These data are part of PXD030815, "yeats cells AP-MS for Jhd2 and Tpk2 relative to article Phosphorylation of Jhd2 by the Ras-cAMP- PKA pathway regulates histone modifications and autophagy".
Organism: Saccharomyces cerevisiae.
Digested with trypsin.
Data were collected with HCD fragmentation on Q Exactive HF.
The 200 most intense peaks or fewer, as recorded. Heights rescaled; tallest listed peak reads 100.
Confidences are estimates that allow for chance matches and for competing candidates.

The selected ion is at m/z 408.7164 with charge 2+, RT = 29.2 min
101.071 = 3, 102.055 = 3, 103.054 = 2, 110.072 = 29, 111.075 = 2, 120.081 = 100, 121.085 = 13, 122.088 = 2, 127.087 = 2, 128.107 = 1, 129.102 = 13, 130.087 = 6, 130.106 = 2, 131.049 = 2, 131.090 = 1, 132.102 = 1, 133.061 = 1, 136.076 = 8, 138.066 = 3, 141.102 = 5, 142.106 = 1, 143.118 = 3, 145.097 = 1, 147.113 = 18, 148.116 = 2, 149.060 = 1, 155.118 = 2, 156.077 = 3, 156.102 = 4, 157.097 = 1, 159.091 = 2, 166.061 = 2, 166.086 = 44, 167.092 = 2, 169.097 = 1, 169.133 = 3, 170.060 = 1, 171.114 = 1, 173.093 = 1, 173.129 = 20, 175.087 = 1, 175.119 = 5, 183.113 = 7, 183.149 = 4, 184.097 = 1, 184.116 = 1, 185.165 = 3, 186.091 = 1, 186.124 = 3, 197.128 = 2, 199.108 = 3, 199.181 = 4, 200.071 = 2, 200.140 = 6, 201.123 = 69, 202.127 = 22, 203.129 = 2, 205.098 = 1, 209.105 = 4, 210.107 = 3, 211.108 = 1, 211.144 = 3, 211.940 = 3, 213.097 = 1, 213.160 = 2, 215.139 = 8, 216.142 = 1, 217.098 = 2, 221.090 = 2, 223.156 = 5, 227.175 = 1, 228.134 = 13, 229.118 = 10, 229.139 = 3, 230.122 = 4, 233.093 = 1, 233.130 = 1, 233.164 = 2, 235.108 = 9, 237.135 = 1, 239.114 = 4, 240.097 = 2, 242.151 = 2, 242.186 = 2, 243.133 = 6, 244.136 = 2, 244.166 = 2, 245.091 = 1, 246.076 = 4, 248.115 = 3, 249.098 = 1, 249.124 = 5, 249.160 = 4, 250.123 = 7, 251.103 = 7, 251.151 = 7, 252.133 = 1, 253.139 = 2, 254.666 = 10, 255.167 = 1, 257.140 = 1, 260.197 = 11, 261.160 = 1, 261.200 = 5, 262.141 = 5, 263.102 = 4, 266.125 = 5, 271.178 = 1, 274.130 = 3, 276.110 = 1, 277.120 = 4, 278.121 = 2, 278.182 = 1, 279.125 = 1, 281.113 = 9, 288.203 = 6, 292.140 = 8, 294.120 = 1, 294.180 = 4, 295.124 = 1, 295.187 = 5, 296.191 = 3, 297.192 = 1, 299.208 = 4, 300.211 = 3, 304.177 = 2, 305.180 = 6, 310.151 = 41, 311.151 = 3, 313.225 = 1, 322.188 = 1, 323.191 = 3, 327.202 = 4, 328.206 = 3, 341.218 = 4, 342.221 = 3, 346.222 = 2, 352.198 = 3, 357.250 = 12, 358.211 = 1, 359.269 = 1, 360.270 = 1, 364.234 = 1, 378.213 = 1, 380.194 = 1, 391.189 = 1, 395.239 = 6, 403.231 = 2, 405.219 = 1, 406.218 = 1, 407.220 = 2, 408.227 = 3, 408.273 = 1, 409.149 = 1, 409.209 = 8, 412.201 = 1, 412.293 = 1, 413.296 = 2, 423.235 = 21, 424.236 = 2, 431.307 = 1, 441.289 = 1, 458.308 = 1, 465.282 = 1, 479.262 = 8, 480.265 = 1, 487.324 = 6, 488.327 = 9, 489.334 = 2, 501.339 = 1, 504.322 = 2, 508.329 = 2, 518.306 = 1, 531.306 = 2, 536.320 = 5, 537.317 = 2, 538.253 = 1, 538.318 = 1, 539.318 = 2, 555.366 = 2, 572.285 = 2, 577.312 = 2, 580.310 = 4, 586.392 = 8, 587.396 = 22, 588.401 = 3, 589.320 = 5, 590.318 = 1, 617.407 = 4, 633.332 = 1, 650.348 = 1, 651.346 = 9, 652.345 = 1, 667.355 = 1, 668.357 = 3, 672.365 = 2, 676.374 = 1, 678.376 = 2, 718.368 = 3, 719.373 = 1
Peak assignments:
110.072  Imm-H
111.075  Imm-H isotope
120.081  Imm-F
121.085  Imm-F isotope
122.088  Imm-F 2nd isotope
145.097  a2
166.086  y1
167.092  y1 isotope
173.093  b2
263.102  y2-H2O
281.113  y2
292.140  b3-H2O
310.151  b3
311.151  b3 isotope
352.198  THI internal
364.234  HIL internal
395.239  a4
423.235  b4
424.236  b4 isotope
465.282  THIL internal
479.262  HILD internal
480.265  HILD internal isotope
518.306  b5-H2O
536.320  b5
633.332  b6-H2O
651.346  b6
652.345  b6 isotope
Best hit: ATHILDF
Probability correct: 0.80